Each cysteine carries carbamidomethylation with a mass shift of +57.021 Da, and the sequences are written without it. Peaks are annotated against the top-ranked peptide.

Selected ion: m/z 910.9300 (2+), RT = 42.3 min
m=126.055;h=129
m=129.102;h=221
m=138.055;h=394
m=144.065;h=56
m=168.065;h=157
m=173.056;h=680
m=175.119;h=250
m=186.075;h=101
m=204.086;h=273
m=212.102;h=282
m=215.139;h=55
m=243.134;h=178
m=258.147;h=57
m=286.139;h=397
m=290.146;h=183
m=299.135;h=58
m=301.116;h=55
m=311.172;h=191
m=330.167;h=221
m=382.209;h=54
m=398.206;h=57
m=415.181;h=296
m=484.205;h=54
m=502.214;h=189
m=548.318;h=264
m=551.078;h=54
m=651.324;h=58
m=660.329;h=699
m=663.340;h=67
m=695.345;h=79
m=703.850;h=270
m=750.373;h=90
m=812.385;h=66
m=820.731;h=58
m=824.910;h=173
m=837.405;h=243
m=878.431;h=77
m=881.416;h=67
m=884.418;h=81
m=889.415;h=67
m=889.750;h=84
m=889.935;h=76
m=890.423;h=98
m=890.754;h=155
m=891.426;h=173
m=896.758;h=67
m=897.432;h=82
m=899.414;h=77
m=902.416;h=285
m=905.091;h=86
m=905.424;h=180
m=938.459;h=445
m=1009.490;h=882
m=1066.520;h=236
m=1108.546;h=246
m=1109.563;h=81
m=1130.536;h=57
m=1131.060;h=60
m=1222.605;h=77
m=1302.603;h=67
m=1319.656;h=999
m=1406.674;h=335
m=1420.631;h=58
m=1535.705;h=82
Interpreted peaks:
548.32	y5
663.34	y6 +D
750.37	y7 +S
837.41	y8 +S
938.46	y9 +T
1009.49	y10 +A
1108.55	y11 +V
1222.61	y12 +N
1319.66	y13 +P
660.33	y13^2
1406.67	y14 +S
703.85	y14^2
824.91	y16^2 +LE
173.06	b1 +[Carbamyl]-E
286.14	b2 +L
415.18	b3 +E
502.21	b4 +S
812.39	b7 +PNV
129.10	y1-H2O
651.32	y13-H2O^2
484.21	b4-H2O
258.15	a2
902.42	parent-NH3^2
212.10	internal-PN
215.14	internal-LE-CO
243.13	internal-LE
299.14	internal-SPN
311.17	internal-PNV
330.17	internal-LES
382.21	internal-PNVA
398.21	internal-SPNV
Possible peptides:
  [Carbamyl]-ELESPNVATSSDSGTRK, probability 0.99
Elemental formula: C72H121N23O32 | Share of listed intensity explained: 68% | Backbone bonds with an ion: 12 of 16 | From protein: Versican core protein (VCAN, P13611) | Protein positions: 1755-1771 | Species: Homo sapiens | Observed mass: 1819.845 Da | Order not shown by the fragments: S13-K17

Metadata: The origin of the sample is Homo sapiens. Recorded for this sample: material: saphenous vein tissue; clinical group: normal saphenous vein; extract: 4 M guanidine hydrochloride extract. Ion dissociation was performed by HCD.